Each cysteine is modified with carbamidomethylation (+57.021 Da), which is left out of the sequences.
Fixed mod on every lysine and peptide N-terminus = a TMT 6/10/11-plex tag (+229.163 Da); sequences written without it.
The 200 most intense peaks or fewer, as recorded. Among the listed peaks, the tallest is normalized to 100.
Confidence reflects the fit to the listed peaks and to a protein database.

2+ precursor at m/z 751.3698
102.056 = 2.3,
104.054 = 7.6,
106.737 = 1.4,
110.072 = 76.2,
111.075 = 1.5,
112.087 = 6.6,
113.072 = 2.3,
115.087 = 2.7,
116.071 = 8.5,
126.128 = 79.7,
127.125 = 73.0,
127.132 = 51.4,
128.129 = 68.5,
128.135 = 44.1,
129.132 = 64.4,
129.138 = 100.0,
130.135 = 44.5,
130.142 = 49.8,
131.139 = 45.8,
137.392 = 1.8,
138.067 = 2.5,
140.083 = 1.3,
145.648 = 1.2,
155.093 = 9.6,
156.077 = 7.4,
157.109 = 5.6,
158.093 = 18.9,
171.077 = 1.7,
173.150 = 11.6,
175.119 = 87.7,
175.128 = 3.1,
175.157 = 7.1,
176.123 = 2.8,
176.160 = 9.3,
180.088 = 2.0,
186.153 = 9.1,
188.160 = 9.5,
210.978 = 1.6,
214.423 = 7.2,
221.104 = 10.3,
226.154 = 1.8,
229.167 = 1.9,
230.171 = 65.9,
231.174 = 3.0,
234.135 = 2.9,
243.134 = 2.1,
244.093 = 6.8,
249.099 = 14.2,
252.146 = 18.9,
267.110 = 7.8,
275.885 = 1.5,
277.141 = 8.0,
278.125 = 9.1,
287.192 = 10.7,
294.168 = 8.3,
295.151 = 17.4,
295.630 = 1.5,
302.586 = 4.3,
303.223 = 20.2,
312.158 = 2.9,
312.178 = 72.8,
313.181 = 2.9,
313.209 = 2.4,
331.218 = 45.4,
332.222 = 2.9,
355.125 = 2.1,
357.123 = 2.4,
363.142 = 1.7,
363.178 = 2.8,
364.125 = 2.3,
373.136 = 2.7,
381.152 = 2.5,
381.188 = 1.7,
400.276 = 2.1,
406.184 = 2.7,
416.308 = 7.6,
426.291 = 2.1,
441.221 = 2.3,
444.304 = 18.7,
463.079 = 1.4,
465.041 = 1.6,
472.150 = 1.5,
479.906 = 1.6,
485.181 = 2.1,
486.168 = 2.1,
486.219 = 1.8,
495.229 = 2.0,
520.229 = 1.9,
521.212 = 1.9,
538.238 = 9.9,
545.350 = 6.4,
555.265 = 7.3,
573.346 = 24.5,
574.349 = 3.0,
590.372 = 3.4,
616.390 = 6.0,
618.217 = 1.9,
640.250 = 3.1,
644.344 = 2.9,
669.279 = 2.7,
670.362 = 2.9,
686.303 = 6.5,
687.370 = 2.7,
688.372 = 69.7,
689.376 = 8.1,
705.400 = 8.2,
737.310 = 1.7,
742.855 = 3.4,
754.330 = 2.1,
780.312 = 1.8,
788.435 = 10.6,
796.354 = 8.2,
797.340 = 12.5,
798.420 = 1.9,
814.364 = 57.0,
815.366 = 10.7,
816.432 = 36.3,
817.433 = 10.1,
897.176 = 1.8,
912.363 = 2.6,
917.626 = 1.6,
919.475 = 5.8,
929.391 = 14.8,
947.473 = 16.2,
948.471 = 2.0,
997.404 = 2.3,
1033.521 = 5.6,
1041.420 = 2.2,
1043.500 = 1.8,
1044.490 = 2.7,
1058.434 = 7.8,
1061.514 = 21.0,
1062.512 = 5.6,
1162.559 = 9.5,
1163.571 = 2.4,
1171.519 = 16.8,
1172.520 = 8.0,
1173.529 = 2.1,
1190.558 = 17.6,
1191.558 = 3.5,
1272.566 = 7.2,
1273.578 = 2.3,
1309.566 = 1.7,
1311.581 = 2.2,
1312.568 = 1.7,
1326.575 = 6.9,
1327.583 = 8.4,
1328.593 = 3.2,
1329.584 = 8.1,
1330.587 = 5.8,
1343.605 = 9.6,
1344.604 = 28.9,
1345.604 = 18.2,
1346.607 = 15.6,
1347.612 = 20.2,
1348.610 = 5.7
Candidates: {"TLEDQMNEHR": 0.99}
PTMs: only the fixed ones; Calculated monoisotopic mass: 1500.7194 Da; Share of listed intensity explained: 80%; Precursor neutral mass: 1500.725 Da; Stretches of unproven order: none
Marked peaks: imm(E) (102.056), imm(M) (104.054), imm(H) (110.072), imm(H) iso1 (111.075), imm(R-NH3) (112.087), reporter (126.128), reporter (127.125), reporter (127.132), reporter (128.129), reporter (128.135), reporter (129.132), reporter (129.138), reporter (130.135), reporter (130.142), reporter (131.139), y1-H2O (157.109), y1-NH3 (158.093), y1 (175.119), y1 iso1 (176.123), cleaved tag (230.171), cleaved tag iso1 (231.174), int(LE) (243.134), int(DQ) (244.093), int(EH-H2O) (249.099), int(EH) (267.110), y2-H2O (294.168), y2-NH3 (295.151), a1 (303.223), y2 (312.178), y2 iso1 (313.181), b1 (331.218), b1 iso1 (332.222), int(EDQ-H2O) (355.125), int(NEH-H2O) (363.142), int(EDQ) (373.136), int(NEH) (381.152), a2 (416.308), b2-H2O (426.291), y3 (441.221), b2 (444.304), int(LEDQ) (486.219), y8-NH3++ (521.212), y4-NH3 (538.238), a3 (545.350), y4 (555.265), b3 (573.346), b3 iso1 (574.349), y5-NH3 (669.279), b4-H2O (670.362), y5 (686.303), b4 (688.372), b4 iso1 (689.376), precursor-NH3++ (742.855), a5 (788.435), y6-H2O (796.354), y6-NH3 (797.340), b5-H2O (798.420), y6 (814.364), y6 iso1 (815.366), b5 (816.432), b5 iso1 (817.433), y7-NH3 (912.363), a6 (919.475), y7 (929.391), b6 (947.473), b6 iso1 (948.471), a7 (1033.521), b7-H2O (1043.500), b7-NH3 (1044.490), y8 (1058.434), b7 (1061.514), b7 iso1 (1062.512), a8 (1162.559), a8 iso1 (1163.571), y9 (1171.519), y9 iso1 (1172.520), y9 iso2 (1173.529), b8 (1190.558), b8 iso1 (1191.558)

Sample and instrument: The material is from Mus musculus. Experimental condition: material: skeletal muscle. enzyme=trypsin. Spectrometer: Q Exactive HF.